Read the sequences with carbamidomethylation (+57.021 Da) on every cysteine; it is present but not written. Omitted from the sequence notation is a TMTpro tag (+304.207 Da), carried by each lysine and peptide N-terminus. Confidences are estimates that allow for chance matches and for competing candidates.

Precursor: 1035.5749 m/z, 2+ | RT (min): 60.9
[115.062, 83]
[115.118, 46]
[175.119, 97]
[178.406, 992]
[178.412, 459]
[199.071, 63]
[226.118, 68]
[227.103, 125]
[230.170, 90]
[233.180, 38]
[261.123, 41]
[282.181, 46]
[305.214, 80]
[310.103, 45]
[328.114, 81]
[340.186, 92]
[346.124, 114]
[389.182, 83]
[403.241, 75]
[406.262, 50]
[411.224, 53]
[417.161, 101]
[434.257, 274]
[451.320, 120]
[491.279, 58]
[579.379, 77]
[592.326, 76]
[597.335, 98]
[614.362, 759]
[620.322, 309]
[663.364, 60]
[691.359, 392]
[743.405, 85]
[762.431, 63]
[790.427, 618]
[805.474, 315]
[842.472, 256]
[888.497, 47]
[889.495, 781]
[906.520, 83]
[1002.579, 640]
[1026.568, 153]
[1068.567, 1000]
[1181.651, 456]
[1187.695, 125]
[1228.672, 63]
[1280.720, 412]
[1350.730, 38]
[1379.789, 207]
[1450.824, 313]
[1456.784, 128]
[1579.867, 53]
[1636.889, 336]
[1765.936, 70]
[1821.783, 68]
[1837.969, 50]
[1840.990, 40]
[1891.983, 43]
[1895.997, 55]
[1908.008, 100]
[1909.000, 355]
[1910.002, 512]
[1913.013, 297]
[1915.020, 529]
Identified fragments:
mz,ion
175.119,y(1)
614.362,y(6)
743.405,y(7)
842.472,y(8)
1068.567,y(10)
1181.651,y(11)
1280.720,y(12)
1379.789,y(13)
1450.824,y(14)
1579.867,y(15)
1636.889,y(16)
434.257,b(1)
491.279,b(2)
620.322,b(3)
691.359,b(4)
790.427,b(5)
889.495,b(6)
1002.579,b(7)
1228.672,b(9)
1456.784,b(11)
597.335,y(6)-NH3
406.262,a(1)
592.326,a(3)
663.364,a(4)
762.431,a(5)
1026.568,precursor-H2O^2
227.103,PE internal
340.186,LPE internal
305.214,intact tag
Sequence: EGEAVVLPEVEPGLTAR [99%]
Modifications: only the fixed ones
Elemental formula: C85[13C]7H153N21[15N]2O30
Calculated mass: 2069.1329 Da
Precursor mass error: +1.1 ppm
Bonds covered: 11 of 16
Protein: Syndecan-1 (SDC1, P18827)
Position in protein: 101-117
Observed mass: 2069.135 Da

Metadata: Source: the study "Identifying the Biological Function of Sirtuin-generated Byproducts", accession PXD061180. The biological material was derived from Homo sapiens. Experimental condition: strain: HCT116; material: cell lysate; extract: soluble fraction after 48-58 °C heat gradient; multiplexed treatments: water control, O-acetyl-ADP-ribose, ADP-ribose, nicotinamide, NAD, AMP (1 mM each). Cleavage enzyme: trypsin. Note that the data were acquired on Orbitrap Fusion Lumos with HCD fragmentation.